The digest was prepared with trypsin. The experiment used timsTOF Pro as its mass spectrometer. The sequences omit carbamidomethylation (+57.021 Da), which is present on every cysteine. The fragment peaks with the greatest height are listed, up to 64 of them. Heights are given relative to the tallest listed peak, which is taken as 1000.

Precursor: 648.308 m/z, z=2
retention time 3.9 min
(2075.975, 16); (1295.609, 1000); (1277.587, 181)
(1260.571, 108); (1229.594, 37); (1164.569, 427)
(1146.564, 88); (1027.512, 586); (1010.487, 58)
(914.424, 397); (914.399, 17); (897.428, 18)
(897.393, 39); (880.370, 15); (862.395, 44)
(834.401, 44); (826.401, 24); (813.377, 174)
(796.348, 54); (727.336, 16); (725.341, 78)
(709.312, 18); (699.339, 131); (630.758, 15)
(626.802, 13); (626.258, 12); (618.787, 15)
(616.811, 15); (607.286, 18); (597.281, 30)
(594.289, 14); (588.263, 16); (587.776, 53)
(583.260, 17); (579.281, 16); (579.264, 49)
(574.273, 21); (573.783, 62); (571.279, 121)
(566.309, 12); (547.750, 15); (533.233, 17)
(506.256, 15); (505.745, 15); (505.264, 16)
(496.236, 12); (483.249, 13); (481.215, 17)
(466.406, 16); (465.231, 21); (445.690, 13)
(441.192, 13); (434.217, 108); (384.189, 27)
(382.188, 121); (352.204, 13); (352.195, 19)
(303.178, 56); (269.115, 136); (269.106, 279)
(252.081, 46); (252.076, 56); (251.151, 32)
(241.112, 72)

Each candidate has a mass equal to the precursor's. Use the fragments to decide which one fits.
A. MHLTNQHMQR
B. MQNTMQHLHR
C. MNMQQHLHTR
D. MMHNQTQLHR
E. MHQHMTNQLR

Option: A; peptide: MHLTNQHMQR.

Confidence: 99%
Fragment assignments:
* 241.112 = a2
* 251.151 = int. HL
* 269.106 = b2
* 303.178 = y2
* 352.195 = int. HLT
* 382.188 = b3
* 434.217 = y3
* 465.231 = b4-18
* 481.215 = int. TNQH
* 505.745 = y8-17^2
* 571.279 = y4
* 573.783 = y9-18^2
* 574.273 = y9-17^2
* 579.264 = b5-18
* 597.281 = b5
* 699.339 = y5
* 725.341 = b6
* 796.348 = y6-17
* 813.377 = y6
* 834.401 = a7
* 862.395 = b7
* 897.393 = y7-17
* 914.424 = y7
* 1010.487 = y8-17
* 1027.512 = y8
* 1146.564 = y9-18
* 1164.569 = y9
* 1295.609 = prec